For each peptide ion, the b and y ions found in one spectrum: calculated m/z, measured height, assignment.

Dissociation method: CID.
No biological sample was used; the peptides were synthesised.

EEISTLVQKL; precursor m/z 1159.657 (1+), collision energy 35
[
1) 1030.614=18% = y9
2) 1028.562=35% = b9
3) 901.572=82% = y8
4) 900.467=36% = b8
5) 788.488=82% = y7
6) 772.409=100% = b7
7) 701.456=46% = y6
8) 673.340=76% = b6
9) 600.408=34% = y5
10) 560.256=12% = b5
11) 487.324=58% = y4
12) 459.209=4% = b4
13) 388.255=28% = y3
14) 372.177=24% = b3
]

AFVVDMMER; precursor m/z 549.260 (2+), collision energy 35
[
1) 923.400=6% = b8
2) 879.406=85% = y7
3) 794.358=7% = b7
4) 780.338=100% = y6
5) 681.269=77% = y5
6) 663.317=8% = b6
7) 566.242=14% = y4
8) 532.277=15% = b5
9) 513.741=8% = y8++
10) 440.207=23% = y7++
11) 435.202=12% = y3
12) 417.250=28% = b4
13) 390.673=2% = y6++
14) 318.181=46% = b3
15) 304.162=9% = y2
16) 219.113=40% = b2
17) 175.119=3% = y1
]

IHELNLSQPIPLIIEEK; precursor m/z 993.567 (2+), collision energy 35
[
1) 1840.021=7% = b16
2) 1735.984=20% = y15
3) 1710.979=6% = b15
4) 1606.941=21% = y14
5) 1581.936=23% = b14
6) 1493.857=14% = y13
7) 1468.852=50% = b13
8) 1379.814=15% = y12
9) 1355.768=8% = b12
10) 1266.730=55% = y11
11) 1242.684=4% = b11
12) 1179.698=13% = y10
13) 1145.631=54% = b10
14) 1051.640=100% = y9
15) 954.587=7% = y8
16) 937.025=18% = y16++
17) 935.495=51% = b8
18) 920.514=14% = b16++
19) 868.496=2% = y15++
20) 855.993=13% = b15++
21) 841.503=76% = y7
22) 807.436=8% = b7
23) 791.472=18% = b14++
24) 747.432=14% = y13++
25) 744.450=11% = y6
26) 734.930=8% = b13++
27) 720.404=40% = b6
28) 690.411=9% = y12++
29) 631.366=10% = y5
30) 607.320=9% = b5
31) 590.353=8% = y10++
32) 573.319=6% = b10++
33) 518.282=15% = y4
34) 493.277=6% = b4
35) 477.797=3% = y8++
36) 468.251=1% = b8++
37) 405.198=8% = y3
38) 380.193=10% = b3
]

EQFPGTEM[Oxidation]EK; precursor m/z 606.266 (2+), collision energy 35
[
1) 954.424=15% = y8
2) 807.355=100% = y7
3) 789.341=4% = b7
4) 710.303=9% = y6
5) 653.281=2% = y5
6) 552.233=9% = y4
7) 541.745=2% = y9++
8) 477.715=23% = y8++
9) 423.191=3% = y3
10) 405.177=7% = b3
11) 404.181=46% = y7++
12) 258.108=5% = b2
]

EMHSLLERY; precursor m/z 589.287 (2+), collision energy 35
[
1) 996.493=2% = b8
2) 917.484=2% = y7
3) 840.392=1% = b7
4) 780.425=12% = y6
5) 711.349=1% = b6
6) 693.393=7% = y5
7) 580.309=100% = y4
8) 524.766=5% = y8++
9) 498.750=36% = b8++
10) 485.181=3% = b4
11) 467.225=7% = y3
12) 459.246=24% = y7++
13) 398.149=4% = b3
14) 338.182=4% = y2
15) 182.081=4% = y1
]

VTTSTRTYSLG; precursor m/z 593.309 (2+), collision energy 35
[
1) 1086.543=3% = y10
2) 997.495=59% = b9
3) 985.495=67% = y9
4) 910.463=67% = b8
5) 884.447=21% = y8
6) 797.415=19% = y7
7) 747.400=16% = b7
8) 696.367=13% = y6
9) 646.352=15% = b6
10) 555.793=100% = b10++
11) 543.775=7% = y10++
12) 540.266=10% = y5
13) 499.251=12% = b9++
14) 493.251=27% = y9++
15) 490.251=19% = b5
16) 455.735=5% = b8++
17) 439.219=9% = y4
18) 389.203=2% = b4
19) 276.155=16% = y3
20) 201.123=20% = b2
21) 189.123=10% = y2
]

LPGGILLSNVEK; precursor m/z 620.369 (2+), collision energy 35
[
1) 1126.647=4% = y11
2) 1093.625=6% = b11
3) 1029.594=33% = y10
4) 972.572=7% = y9
5) 964.583=5% = b10
6) 915.551=7% = y8
7) 865.514=3% = b9
8) 802.467=47% = y7
9) 751.471=2% = b8
10) 689.383=27% = y6
11) 664.439=8% = b7
12) 576.299=31% = y5
13) 563.827=100% = y11++
14) 551.355=17% = b6
15) 515.301=1% = y10++
16) 489.267=8% = y4
17) 458.279=1% = y8++
18) 438.271=23% = b5
19) 401.737=2% = y7++
20) 375.224=2% = y3
21) 325.187=14% = b4
22) 276.155=3% = y2
23) 268.166=1% = b3
24) 211.144=3% = b2
]

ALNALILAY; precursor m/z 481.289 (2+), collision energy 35
[
1) 780.498=28% = b8
2) 777.451=1% = y7
3) 709.461=8% = b7
4) 663.408=2% = y6
5) 596.377=100% = b6
6) 592.370=4% = y5
7) 370.208=22% = b4
8) 366.202=56% = y3
9) 299.171=10% = b3
10) 253.118=38% = y2
11) 185.128=9% = b2
12) 182.081=18% = y1
]

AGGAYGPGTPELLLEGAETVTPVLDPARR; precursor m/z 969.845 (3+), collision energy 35
[
1) 1326.206=29% = y25++
2) 1244.674=100% = y24++
3) 1216.163=97% = y23++
4) 1167.637=8% = y22++
5) 1139.126=9% = y21++
6) 1088.602=54% = y20++
7) 958.427=4% = b11
8) 805.928=3% = y15++
9) 741.407=2% = y14++
10) 732.331=3% = b9
11) 499.310=6% = y4
12) 477.209=5% = b6
13) 420.188=4% = b5
]

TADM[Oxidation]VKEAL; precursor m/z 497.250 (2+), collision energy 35
[
1) 892.444=2% = y8
2) 862.398=78% = b8
3) 821.407=63% = y7
4) 791.360=25% = b7
5) 706.380=12% = y6
6) 662.318=7% = b6
7) 559.345=17% = y5
8) 534.223=27% = b5
9) 460.277=31% = y4
10) 446.726=8% = y8++
11) 435.154=10% = b4
12) 431.702=100% = b8++
13) 411.207=38% = y7++
14) 396.184=10% = b7++
15) 353.694=2% = y6++
16) 332.182=3% = y3
17) 288.119=8% = b3
18) 203.139=10% = y2
19) 173.092=17% = b2
]

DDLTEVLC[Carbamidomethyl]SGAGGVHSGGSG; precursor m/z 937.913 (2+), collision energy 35
[
1) 1531.681=1% = y17
2) 1511.679=7% = b15
3) 1430.633=7% = y16
4) 1374.621=28% = b14
5) 1301.590=23% = y15
6) 1275.552=7% = b13
7) 1218.531=13% = b12
8) 1202.522=52% = y14
9) 1161.509=30% = b11
10) 1090.472=32% = b10
11) 1089.438=62% = y13
12) 1033.451=16% = b9
13) 946.419=6% = b8
14) 929.407=35% = y12
15) 900.397=100% = b19++
16) 880.399=23% = y19++
17) 856.881=12% = b18++
18) 842.375=52% = y11
19) 828.370=12% = b17++
20) 822.886=13% = y18++
21) 799.859=6% = b16++
22) 786.388=43% = b7
23) 785.354=19% = y10
24) 766.344=23% = y17++
25) 756.343=6% = b15++
26) 715.820=17% = y16++
27) 714.317=54% = y9
28) 673.304=20% = b6
29) 657.295=23% = y8
30) 651.299=7% = y15++
31) 601.765=6% = y14++
32) 600.274=6% = y7
33) 574.235=7% = b5
34) 501.205=23% = y6
35) 465.207=3% = y12++
36) 445.193=6% = b4
37) 421.691=1% = y11++
38) 364.146=4% = y5
39) 344.145=6% = b3
]

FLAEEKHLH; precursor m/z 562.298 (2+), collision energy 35
[
1) 968.520=78% = b8
2) 863.437=83% = y7
3) 855.436=2% = b7
4) 792.400=26% = y6
5) 718.377=10% = b6
6) 663.357=28% = y5
7) 590.282=13% = b5
8) 534.315=25% = y4
9) 488.764=28% = y8++
10) 484.764=5% = b8++
11) 461.239=12% = b4
12) 432.222=100% = y7++
13) 428.222=1% = b7++
14) 406.220=29% = y3
15) 396.704=4% = y6++
16) 332.197=16% = b3
17) 269.161=14% = y2
18) 261.160=31% = b2
]

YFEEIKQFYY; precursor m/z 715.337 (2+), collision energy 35
[
1) 1266.604=1% = y9
2) 1248.594=61% = b9
3) 1119.536=42% = y8
4) 1085.530=100% = b8
5) 990.493=25% = y7
6) 938.462=25% = b7
7) 861.451=29% = y6
8) 810.403=8% = b6
9) 748.366=80% = y5
10) 682.308=75% = b5
11) 633.806=6% = y9++
12) 624.800=79% = b9++
13) 620.271=10% = y4
14) 569.224=38% = b4
15) 560.271=8% = y8++
16) 543.269=17% = b8++
17) 492.213=6% = y3
18) 469.735=2% = b7++
19) 440.182=14% = b3
20) 405.705=6% = b6++
21) 345.145=49% = y2
22) 311.139=26% = b2
]